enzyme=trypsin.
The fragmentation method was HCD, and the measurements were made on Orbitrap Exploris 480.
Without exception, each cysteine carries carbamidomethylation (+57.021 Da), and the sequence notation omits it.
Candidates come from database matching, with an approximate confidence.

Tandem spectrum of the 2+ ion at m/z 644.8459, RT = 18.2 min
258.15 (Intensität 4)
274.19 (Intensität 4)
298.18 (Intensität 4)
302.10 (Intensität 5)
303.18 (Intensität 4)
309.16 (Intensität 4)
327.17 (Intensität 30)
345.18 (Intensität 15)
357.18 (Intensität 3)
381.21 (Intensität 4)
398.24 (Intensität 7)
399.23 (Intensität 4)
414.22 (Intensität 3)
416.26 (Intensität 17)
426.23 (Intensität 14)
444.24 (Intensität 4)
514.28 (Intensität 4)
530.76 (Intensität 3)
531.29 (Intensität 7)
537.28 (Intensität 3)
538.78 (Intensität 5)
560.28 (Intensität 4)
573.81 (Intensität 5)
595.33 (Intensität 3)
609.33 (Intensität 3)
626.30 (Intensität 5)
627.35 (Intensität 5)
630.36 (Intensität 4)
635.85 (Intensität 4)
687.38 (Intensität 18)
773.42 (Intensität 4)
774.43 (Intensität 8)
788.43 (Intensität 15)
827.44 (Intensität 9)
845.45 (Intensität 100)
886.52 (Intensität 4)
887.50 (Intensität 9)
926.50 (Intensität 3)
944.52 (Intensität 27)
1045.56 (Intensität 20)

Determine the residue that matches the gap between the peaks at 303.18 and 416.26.
Observed difference: 113.08. Matching residue: leucine or isoleucine (L/I). Residue mass: 113.08.

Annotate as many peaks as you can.
y3+ +GAR: 303.18
y4+ +L: 416.26
y5+ +D: 531.29
y6+ +V: 630.36
y7+ +G: 687.38
y8+ +T: 788.43
y9+ +G: 845.45
y10+ +V: 944.52
y11+ +T: 1045.56
b4+: 345.18
b5+ +V: 444.24
y9-H2O+: 827.44
y9-H2O++: 414.22
y10-H2O+: 926.50
y11-H2O++: 514.28
b4-H2O+: 327.17
b5-H2O+: 426.23
precursor-H2O++: 635.85
int GVT: 258.15
int DLGA: 357.18

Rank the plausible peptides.
1) SGVTVGTGVDLGAR (confidence 0.99)

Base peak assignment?
m/z 845.45 is assigned as y9+, that is, the last 9 residues (GTGVDLGAR), charge 1+.

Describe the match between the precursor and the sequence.
Calculated m/z: 644.8464; error: -0.8 ppm.